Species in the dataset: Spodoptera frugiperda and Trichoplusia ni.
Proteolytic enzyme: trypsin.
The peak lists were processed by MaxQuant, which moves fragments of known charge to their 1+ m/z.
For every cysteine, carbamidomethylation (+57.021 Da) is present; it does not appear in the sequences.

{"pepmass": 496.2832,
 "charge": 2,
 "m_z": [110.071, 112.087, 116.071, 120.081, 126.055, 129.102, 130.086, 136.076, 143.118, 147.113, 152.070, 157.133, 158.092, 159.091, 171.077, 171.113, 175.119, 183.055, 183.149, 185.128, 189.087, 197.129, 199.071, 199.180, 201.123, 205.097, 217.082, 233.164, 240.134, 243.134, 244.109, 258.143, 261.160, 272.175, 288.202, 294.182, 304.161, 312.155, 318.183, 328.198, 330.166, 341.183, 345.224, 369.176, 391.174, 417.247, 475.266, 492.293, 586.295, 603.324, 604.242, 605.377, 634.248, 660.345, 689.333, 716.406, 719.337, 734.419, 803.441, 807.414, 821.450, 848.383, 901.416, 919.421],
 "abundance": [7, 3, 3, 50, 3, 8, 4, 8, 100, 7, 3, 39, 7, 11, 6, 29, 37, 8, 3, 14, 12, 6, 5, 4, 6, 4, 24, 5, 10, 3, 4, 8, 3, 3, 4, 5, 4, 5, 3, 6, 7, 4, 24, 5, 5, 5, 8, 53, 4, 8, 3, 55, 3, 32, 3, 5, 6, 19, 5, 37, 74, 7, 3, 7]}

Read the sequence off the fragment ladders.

Charge 2+ and m/z 496.2832 put the neutral mass of the precursor at 990.552 Da.

y series | from C-terminus | start H2O + H+ (19.018):
y1 175.119: +156.101 = R
y2 288.202: +113.083 = L/I
y3 345.224: +57.022 = G
y4 492.293: +147.069 = F
y5 605.377: +113.084 = L/I
y6 734.419: +129.042 = E
y7 821.450: +87.031 = S
From the last y ion up to MH+: 170.11 = a mass that would fit A + V, or G + L/I

From a start of one proton (1.007), the b ions read from the N-terminal end:
b2 171.113: +170.106 = a mass that would fit A + V, or G + L/I
b3 258.143: +87.030 = S

Result: <gap 170.106>SELFGLR, incomplete where a mass is shown. I and L are not distinguished.

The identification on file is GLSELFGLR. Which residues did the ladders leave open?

170.106 = GL (calculated 170.106)
Its calculated mass is 990.550 Da, and the precursor gives 990.552.

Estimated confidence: very high, 99%
Assigned peaks: a2 143.12, y7 821.45, y5 605.38, y4 492.29, immonium F 120.08, y1 175.12, b2 171.11, SE internal 217.08, y3 345.22, y6 734.42, SE-CO internal 189.09, b3-H2O 240.13, b3 258.14, y4-NH3 475.27, LSE internal 330.17, y1-NH3 158.09, LS internal 201.12, y3-NH3 328.20, LF-CO internal 233.16, LSE-H2O internal 312.16, y6-H2O 716.41, b4-H2O 369.18, SE-H2O internal 199.07, y7-H2O 803.44, y2 288.20, FG internal 205.10, LFG internal 318.18, immonium R-NH3 112.09, LF internal 261.16, EL internal 243.13